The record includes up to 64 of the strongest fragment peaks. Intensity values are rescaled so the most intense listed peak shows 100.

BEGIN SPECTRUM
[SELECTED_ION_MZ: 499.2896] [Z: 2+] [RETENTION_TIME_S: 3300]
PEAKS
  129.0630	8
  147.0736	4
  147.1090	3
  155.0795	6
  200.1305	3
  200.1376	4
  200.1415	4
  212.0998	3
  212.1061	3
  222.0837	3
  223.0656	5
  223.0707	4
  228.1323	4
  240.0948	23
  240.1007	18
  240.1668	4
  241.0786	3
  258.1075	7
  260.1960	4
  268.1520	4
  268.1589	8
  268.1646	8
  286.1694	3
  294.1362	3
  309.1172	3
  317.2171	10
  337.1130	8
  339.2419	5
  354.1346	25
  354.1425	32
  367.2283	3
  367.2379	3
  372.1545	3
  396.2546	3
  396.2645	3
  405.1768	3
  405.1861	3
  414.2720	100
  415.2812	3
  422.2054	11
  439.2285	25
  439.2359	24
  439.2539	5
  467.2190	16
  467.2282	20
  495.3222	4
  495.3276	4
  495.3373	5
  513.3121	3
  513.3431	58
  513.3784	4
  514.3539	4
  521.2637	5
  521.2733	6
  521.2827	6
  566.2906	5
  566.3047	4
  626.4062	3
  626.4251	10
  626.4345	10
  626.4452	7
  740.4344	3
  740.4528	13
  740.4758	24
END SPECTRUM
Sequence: EQNIVPGIK
How sure: 99%
Molecular formula: C44H76N12O14 | Precursor mass error: +4.3 ppm | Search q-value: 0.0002 | Protein match: Fructose-bisphosphate aldolase 1, chloroplastic (ALDCHL, Q42690) | Measured neutral mass: 996.565 Da | Order not fixed by the main ion series: E1-Q2, I8-K9
Peak identities: b2-H2O (240.1007), b2-NH3 (241.0786), b2 (258.1075), y2 (260.1960), internal PGI (268.1646), y3 (317.2171), b3-H2O (354.1425), internal IVPG (367.2379), b3 (372.1545), y4-H2O (396.2645), y4 (414.2720), b4-H2O (467.2282), y5 (513.3431), b5-H2O (566.2906), y6 (626.4251), y7 (740.4758)

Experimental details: Source species: Chlamydomonas reinhardtii. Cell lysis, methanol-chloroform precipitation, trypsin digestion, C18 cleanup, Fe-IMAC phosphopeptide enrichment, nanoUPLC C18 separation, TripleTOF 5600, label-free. Proteolysis was carried out with trypsin. Spectra from TripleTOF 5600.